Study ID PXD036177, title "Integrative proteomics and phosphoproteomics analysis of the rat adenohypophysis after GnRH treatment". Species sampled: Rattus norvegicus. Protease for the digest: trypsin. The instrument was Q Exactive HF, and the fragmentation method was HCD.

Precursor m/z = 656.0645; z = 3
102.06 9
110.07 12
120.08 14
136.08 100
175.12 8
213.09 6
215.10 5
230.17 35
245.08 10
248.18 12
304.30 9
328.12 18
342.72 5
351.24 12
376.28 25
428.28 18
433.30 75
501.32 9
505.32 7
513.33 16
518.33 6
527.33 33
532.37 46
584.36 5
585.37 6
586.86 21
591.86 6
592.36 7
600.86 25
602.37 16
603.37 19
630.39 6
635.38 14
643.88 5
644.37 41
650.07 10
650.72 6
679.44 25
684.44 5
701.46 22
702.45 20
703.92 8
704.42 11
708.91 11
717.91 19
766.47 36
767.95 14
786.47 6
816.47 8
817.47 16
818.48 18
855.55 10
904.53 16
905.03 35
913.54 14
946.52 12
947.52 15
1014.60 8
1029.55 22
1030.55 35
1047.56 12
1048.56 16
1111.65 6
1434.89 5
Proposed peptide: [TMT6plex]-K[TMT6plex]GGPGPTFSFVGK[TMT6plex]
Estimated confidence: 99%
Modifications: a TMT 6/10/11-plex tag on the N-terminus, a TMT 6/10/11-plex tag on K1 and a TMT 6/10/11-plex tag on K13
Formula: C84[13C]12H151N18[15N]3O22
Calculated mass: 1965.1656 Da
Precursor error: +3.1 ppm
Matched intensity: 48%
Bond coverage: 9 of 12
Source protein: RCG51149 (Trir, A6IY38)
Position in protein: 103-115
Species: Rattus norvegicus
Precursor neutral mass: 1965.172 Da
Order taken from the database: K1-G3, P4-G5
Fragment ions: 120.08 = immonium F, 230.17 = intact tag, 342.72 = b3-NH3 2+, 351.24 = b3 2+, 376.28 = y1, 428.28 = b5 2+, 433.30 = y2, 518.33 = b7-H2O 2+, 527.33 = b7 2+, 532.37 = y3, 591.86 = b8-H2O 2+, 592.36 = b8-NH3 2+, 600.86 = b8 2+, 635.38 = b9-H2O 2+, 644.37 = b9 2+, 650.07 = p-H2O 3+, 679.44 = y4, 684.44 = b3-NH3, 701.46 = b3, 708.91 = b10-H2O 2+, 717.91 = b10 2+, 766.47 = y5, 855.55 = b5, 913.54 = y6, 1014.60 = y7, 1111.65 = y8